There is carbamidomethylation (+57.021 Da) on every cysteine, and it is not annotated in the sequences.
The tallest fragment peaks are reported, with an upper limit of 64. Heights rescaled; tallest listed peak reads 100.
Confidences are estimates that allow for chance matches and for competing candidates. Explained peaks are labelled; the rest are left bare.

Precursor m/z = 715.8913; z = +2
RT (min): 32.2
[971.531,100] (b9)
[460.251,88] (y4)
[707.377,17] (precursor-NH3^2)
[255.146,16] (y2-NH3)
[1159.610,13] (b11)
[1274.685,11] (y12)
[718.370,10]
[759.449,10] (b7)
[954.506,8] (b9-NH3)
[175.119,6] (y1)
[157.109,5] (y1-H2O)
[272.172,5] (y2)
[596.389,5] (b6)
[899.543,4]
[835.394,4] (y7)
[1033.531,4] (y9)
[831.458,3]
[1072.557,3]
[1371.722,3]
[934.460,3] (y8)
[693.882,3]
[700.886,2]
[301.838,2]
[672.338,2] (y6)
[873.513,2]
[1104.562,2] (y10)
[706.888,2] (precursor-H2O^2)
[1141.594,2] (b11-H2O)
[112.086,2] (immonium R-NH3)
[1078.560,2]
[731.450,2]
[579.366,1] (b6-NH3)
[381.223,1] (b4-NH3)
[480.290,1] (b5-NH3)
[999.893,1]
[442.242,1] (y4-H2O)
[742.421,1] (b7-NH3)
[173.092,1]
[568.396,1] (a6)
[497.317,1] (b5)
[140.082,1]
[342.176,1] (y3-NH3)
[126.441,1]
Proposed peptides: {"RGLAVVYPDTSPR": "99%"}
Calculated monoisotopic mass: 1429.7678 Da | Precursor error: +0.2 ppm | Explained intensity: 89% | Protein: S-formylglutathione hydrolase (SMACR_02251, A0A8S8ZJR2) | Residues: 177-189 | Taxon: Sordaria macrospora | Order not fixed by the main ion series: G2-L3, P8-D9, T10-S11

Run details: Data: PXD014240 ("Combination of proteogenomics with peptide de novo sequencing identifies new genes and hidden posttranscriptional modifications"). Organism(s): Sordaria macrospora. The proteins had been digested by trypsin.